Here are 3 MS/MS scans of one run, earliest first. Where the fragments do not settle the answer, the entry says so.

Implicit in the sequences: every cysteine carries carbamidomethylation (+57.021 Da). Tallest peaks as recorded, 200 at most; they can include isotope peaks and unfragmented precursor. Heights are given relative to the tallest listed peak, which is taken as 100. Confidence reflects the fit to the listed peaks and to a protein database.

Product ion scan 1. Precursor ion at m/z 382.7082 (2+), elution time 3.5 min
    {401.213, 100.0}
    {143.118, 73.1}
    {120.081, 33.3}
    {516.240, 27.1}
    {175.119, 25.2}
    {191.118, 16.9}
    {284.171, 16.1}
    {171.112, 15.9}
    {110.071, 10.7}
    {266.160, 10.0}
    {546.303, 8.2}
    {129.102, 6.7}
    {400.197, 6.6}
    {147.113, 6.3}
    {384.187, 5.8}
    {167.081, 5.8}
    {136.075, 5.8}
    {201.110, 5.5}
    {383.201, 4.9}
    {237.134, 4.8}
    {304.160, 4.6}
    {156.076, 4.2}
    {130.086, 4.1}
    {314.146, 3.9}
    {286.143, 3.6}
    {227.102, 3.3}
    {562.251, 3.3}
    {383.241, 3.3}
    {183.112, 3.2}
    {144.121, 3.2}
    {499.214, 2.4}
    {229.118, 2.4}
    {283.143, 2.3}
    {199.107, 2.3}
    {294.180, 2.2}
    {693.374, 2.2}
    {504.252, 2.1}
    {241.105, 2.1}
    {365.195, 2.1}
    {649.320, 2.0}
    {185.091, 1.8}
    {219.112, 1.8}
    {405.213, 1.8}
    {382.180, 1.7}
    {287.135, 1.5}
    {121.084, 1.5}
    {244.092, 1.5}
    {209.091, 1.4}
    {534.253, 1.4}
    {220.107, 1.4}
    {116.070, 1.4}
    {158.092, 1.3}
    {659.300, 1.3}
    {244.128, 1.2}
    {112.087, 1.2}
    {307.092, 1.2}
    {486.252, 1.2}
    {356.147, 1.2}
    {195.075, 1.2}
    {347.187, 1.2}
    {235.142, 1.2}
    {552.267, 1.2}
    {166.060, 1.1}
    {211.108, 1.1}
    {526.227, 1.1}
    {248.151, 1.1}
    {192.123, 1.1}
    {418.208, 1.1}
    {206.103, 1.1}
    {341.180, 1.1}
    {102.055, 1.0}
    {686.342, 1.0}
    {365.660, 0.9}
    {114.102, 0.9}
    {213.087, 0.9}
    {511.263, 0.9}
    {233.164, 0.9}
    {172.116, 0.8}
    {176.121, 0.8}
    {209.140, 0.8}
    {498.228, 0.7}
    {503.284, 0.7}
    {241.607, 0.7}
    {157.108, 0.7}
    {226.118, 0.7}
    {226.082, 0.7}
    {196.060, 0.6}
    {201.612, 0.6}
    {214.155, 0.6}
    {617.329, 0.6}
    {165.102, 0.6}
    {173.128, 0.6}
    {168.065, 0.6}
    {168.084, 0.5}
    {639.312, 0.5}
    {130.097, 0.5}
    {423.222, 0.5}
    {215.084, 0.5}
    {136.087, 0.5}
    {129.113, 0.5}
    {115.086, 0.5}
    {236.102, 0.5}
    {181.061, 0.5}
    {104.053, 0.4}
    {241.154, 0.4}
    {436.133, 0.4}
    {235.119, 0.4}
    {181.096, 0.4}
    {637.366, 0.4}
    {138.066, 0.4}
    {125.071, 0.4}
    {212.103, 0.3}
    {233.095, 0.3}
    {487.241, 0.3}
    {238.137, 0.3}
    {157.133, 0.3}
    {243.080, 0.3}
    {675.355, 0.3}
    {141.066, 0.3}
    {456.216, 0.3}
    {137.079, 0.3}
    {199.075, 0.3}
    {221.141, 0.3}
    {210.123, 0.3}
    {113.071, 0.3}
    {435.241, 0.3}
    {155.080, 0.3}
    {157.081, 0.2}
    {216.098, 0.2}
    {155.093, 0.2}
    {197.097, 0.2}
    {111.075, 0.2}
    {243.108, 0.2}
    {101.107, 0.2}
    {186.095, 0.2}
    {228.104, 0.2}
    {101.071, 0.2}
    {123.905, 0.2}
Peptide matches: no confident match

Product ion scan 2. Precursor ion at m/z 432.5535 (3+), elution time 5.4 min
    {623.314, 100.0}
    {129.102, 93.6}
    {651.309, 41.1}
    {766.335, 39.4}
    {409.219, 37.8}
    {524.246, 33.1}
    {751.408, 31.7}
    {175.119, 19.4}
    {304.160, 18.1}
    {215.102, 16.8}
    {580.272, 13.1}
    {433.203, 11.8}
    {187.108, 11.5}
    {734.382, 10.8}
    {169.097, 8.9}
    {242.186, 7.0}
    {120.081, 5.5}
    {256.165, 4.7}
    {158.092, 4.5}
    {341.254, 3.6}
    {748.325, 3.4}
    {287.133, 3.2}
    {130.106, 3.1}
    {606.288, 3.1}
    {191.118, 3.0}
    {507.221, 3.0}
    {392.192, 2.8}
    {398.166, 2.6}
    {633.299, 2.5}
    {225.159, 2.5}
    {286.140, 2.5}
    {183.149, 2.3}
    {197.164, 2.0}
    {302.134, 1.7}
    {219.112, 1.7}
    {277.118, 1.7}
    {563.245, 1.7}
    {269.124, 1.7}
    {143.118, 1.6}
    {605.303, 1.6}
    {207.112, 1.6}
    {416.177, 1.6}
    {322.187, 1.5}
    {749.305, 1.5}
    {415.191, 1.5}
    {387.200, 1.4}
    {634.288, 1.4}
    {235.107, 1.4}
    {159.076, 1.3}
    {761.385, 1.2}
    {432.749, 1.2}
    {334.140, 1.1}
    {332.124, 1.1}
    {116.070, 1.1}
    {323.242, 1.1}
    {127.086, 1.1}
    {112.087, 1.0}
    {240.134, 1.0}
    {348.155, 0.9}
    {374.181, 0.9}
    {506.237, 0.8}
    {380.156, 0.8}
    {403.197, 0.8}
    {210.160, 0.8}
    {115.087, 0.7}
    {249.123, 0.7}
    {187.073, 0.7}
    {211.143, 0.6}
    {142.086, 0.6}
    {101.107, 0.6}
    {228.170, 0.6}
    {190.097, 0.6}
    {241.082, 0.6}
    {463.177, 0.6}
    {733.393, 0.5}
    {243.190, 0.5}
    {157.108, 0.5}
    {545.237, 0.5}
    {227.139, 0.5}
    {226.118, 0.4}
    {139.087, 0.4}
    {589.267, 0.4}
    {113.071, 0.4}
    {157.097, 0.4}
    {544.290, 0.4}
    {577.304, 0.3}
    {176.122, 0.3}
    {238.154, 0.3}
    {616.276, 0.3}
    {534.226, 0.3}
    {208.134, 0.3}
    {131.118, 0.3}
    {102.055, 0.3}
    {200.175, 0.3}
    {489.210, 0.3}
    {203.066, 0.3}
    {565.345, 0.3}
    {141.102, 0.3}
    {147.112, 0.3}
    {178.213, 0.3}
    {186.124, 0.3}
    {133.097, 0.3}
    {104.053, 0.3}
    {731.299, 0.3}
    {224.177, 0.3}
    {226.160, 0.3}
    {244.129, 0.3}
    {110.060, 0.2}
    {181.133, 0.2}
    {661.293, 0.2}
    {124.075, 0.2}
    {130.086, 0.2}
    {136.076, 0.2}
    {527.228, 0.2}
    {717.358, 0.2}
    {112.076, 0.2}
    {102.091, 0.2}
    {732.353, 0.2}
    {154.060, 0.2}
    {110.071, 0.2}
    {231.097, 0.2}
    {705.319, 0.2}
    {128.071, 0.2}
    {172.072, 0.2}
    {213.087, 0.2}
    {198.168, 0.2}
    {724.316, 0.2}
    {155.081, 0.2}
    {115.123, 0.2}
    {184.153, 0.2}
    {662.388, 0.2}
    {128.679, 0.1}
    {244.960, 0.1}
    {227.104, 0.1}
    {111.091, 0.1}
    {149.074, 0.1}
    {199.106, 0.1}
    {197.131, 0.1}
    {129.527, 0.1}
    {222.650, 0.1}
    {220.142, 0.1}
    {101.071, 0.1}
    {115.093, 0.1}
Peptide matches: no reliable match

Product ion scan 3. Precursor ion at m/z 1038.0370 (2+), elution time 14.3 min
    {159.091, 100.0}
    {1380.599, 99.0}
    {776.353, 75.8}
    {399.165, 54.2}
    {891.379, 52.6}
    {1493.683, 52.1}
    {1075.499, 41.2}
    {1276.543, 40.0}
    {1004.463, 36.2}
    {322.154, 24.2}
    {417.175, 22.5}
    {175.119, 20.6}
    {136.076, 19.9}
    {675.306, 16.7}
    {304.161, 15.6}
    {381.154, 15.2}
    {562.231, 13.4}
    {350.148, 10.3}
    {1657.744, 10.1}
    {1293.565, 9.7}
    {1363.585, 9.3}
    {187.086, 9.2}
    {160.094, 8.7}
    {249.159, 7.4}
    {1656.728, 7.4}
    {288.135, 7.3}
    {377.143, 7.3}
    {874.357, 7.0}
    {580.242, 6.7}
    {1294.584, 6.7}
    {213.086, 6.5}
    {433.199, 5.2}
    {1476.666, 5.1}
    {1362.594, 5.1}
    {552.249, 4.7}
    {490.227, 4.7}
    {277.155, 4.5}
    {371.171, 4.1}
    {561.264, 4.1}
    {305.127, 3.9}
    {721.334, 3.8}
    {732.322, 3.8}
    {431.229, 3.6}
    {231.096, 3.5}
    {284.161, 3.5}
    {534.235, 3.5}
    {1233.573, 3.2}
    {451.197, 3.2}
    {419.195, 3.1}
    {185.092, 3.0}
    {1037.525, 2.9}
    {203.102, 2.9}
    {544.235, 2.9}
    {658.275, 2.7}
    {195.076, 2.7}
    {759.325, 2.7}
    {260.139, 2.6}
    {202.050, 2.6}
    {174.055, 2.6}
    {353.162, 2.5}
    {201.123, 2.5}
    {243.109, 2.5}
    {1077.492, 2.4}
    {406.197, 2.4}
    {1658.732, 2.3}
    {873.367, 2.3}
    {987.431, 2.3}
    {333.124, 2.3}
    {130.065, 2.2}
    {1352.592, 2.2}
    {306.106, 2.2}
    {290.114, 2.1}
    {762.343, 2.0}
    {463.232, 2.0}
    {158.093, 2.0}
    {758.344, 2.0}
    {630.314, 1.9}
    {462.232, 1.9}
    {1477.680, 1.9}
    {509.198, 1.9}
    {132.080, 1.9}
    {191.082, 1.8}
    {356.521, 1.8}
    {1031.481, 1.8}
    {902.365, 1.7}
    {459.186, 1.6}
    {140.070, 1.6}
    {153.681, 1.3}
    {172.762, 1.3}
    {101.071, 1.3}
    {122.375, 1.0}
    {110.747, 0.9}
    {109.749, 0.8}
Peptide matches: unknown

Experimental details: Protein cleavage by trypsin. Spectrometer: Orbitrap Fusion Lumos.